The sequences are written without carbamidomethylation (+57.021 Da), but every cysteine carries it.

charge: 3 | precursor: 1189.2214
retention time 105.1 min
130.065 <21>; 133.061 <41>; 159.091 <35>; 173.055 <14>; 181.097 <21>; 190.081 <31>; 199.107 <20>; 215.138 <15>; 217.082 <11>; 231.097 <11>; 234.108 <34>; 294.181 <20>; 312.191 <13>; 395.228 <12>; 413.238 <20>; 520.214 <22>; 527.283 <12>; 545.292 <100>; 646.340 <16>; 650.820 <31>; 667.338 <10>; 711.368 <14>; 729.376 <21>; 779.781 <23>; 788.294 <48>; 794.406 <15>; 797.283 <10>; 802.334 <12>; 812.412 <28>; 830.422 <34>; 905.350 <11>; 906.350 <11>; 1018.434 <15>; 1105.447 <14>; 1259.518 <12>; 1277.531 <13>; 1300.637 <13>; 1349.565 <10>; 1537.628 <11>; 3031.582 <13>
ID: SPAGTTTLTPSSQALTETPTSSDWQSTDATPTLTN, probability 60%
Precursor neutral mass: 3564.642 Da
Peak labels:
133.061: y1
159.091: imm. W
181.097: internal-TP-H2O
199.107: internal-TP
215.138: internal-TL
217.082: y2-NH3
231.097: internal-TE
234.108: y2
294.181: internal-LTP-H2O
312.191: internal-LTP
413.238: internal-TLTP
527.283: y5-H2O
545.292: y5
646.340: y6
711.368: b8-H2O
729.376: b8
812.412: b9-H2O
830.422: b9
1300.637: b14

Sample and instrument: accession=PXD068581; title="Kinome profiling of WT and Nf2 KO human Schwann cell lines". Sampled organism(s): Homo sapiens. Sample details: strain: hTERT ipn02.3 2lambda Schwann cell line; material: cultured Schwann cells; genotype: NF2 knockout; clone: NF2 knockout clone 3; medium: DMEM with 10% fetal bovine serum; extract: multiplexed kinase inhibitor bead (MIB) enrichment. Protease: trypsin. Acquired on Q Exactive HF with HCD.